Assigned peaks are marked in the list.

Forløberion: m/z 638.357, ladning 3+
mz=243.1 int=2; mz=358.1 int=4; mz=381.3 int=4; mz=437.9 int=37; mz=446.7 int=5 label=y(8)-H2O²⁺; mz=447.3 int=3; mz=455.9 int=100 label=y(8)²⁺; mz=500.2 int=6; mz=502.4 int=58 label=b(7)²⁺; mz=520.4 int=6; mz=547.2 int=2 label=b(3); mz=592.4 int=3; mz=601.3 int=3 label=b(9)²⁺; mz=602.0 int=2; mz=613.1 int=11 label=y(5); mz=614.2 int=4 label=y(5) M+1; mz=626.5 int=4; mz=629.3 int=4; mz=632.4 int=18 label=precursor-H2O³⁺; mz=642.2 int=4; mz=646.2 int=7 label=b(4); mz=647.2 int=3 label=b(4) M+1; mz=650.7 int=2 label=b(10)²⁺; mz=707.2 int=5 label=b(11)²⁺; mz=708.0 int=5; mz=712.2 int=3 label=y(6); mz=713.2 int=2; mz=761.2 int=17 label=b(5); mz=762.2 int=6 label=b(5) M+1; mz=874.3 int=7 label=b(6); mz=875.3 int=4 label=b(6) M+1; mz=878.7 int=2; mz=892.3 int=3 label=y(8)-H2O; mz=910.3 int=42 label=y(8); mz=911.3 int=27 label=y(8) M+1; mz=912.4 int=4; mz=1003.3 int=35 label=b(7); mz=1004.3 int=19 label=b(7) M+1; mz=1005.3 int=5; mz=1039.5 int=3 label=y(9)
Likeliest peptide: (tmt)-AVFVDLEPTVID(-h2o)EVR (tentative); alternatively (tmt)-AVFVDLEPTVIDE(-h2o)VR (speculative)
Localization is not certain.
Precursor neutral mass: 1912.049 Da

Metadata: The sample material stems from Mus musculus. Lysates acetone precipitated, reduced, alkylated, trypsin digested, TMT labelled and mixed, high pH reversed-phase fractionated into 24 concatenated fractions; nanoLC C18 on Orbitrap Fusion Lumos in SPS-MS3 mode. Protein digestion was performed with trypsin. The fragmentation method was CID. The fragment scans are low resolution (about ±0.5 m/z).